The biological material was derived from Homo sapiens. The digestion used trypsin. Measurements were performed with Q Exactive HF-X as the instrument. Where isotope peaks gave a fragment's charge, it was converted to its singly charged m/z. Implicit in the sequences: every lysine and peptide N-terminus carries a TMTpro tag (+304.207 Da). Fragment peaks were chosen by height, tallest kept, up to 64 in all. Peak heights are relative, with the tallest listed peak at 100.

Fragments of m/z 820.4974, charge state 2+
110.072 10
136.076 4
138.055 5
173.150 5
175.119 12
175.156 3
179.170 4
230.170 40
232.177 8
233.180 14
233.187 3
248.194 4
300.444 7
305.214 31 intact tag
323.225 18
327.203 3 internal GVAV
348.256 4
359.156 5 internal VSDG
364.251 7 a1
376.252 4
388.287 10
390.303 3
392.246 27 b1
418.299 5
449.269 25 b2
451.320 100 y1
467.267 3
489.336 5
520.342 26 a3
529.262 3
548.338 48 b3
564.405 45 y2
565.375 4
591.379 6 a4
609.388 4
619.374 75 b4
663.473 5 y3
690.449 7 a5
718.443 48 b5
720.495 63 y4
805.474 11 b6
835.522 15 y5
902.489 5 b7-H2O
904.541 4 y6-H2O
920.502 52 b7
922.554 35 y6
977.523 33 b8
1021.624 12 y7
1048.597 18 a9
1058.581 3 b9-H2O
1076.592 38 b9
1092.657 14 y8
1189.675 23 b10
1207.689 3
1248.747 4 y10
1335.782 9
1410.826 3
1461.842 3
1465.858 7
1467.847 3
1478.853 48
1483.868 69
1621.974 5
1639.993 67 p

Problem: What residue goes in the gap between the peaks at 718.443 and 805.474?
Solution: Observed difference: 87.031. Matching residue: serine (S). Residue mass: 87.032.

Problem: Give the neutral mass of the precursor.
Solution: The calculation (m/z − 1.00728) × 2 returns 1638.980 Da.

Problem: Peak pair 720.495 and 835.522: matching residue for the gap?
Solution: Here the gap is 115.027, a match for aspartate (D) with its residue mass of 115.027.

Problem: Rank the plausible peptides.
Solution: SGVAVSDGVIK
Estimated probability: 99%
Could also be: none

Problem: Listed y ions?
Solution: y1, y2, y3, y4, y5, y6, y7, y8 and y10.

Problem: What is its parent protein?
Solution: Cofilin-1 (CFL1, P23528), residues 3 to 13.